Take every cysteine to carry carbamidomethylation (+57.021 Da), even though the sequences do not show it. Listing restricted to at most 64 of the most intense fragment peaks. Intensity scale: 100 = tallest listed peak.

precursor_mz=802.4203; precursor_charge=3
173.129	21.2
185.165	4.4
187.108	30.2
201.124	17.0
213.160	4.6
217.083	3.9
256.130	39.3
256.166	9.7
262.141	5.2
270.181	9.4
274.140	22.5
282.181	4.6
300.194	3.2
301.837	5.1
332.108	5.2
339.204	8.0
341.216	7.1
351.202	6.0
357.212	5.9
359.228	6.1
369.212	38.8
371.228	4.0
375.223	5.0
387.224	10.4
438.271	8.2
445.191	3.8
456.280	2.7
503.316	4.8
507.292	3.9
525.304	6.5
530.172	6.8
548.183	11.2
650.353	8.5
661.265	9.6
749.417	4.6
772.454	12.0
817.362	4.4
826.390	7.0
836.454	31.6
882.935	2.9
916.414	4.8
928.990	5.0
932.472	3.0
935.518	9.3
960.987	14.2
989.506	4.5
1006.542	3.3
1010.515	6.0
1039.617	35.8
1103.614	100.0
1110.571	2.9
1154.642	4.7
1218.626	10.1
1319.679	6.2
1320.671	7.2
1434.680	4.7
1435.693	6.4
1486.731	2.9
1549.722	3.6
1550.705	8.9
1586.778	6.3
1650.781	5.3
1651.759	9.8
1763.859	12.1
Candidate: SVSIVGVLTDDTDPAVSVM[Oxidation]KLDK
Probability: 0.99
Also possible: none in contention
Mods: oxidation on M19; Elemental formula: C103H177N25O38S; Calculated monoisotopic mass: 2404.2407 Da; Mass error: -0.7 ppm; Species: Sordaria macrospora; Precursor neutral mass: 2404.239 Da; Order not shown by the fragments: S1-V2, V5-V7, D22-K23
Matched peaks:
173.129: internal SI-CO
185.165: internal IV-CO
187.108: b2+
201.124: internal SI
213.160: internal IV
217.083: internal TD
256.130: b3-H2O+
256.166: internal VGV
262.141: y2+
270.181: internal IVG
274.140: b3+
332.108: internal TDD
357.212: y3-H2O+
359.228: a4+
369.212: b4-H2O+
371.228: internal GVLT
375.223: y3+
387.224: b4+
445.191: internal LTDD
503.316: y4+
525.304: b6-H2O+
650.353: y5+
749.417: y6+
772.454: y7-CH4SO+
836.454: y7+
935.518: y8+
1006.542: y9+
1103.614: y10+
1154.642: y11-CH4SO+
1218.626: y11+
1319.679: y12+
1320.671: y12+ isotope
1549.722: y14+
1586.778: y15-CH4SO+
1650.781: y15+
1763.859: y16+

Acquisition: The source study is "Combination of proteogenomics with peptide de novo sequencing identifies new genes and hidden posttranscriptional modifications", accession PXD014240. The material is from Sordaria macrospora. Conditions of this sample: strain: R19027 (wild type); genotype: wild type; genome: PRJNA391581; material: mycelium; time: 7 days; medium: BMM liquid medium; method: trypsin digestion, pH 8. Digested with trypsin.